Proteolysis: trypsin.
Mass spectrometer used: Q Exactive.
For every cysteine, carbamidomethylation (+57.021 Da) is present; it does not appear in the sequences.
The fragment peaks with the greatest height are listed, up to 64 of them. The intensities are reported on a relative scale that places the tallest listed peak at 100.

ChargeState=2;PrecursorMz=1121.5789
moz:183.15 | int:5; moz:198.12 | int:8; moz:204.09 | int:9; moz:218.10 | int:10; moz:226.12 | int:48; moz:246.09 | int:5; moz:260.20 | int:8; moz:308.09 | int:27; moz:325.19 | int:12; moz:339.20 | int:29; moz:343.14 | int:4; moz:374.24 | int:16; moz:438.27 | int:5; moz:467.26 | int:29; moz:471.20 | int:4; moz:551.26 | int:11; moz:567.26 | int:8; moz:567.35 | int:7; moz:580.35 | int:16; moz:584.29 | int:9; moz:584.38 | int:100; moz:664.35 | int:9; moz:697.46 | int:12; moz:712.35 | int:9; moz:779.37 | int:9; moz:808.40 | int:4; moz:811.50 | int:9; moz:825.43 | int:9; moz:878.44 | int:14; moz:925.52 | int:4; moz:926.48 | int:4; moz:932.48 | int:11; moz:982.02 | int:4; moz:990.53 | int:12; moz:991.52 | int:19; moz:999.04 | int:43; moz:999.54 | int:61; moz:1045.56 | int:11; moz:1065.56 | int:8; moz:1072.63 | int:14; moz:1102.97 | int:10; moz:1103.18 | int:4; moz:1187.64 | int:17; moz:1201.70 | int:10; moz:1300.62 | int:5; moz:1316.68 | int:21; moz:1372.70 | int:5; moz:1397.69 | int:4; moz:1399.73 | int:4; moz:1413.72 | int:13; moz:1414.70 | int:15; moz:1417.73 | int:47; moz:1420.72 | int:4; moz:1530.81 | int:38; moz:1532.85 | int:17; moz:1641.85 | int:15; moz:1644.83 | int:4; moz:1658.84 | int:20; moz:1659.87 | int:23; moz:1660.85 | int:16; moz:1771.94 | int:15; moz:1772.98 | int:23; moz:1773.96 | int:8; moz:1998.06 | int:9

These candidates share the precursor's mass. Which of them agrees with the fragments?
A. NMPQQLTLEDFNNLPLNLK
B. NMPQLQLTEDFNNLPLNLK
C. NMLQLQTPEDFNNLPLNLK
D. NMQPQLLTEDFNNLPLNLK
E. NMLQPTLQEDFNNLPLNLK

B: NMPQLQLTEDFNNLPLNLK.

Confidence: 99%
Ions assigned: 260.20: y2 | 374.24: y3 | 584.38: y5 | 697.46: y6 | 811.50: y7 | 1072.63: y9 | 1187.64: y10 | 1316.68: y11 | 1417.73: y12 | 1530.81: y13 | 1658.84: y14 | 1771.94: y15 | 999.04: y17(2+) | 246.09: b2 | 343.14: b3 | 471.20: b4 | 584.29: b5 | 712.35: b6 | 825.43: b7 | 926.48: b8 | 567.35: y5-NH3 | 1399.73: y12-H2O | 1641.85: y14-NH3 | 990.53: y17-NH3(2+) | 567.26: b5-NH3 | 808.40: b7-NH3 | 218.10: a2 | 198.12: int(PQ-CO) | 226.12: int(PQ) | 325.19: int(NLP) | 339.20: int(PQL) | 438.27: int(NLPL) | 467.26: int(PQLQ) | 580.35: int(PQLQL) | 999.54: y17(2+)+i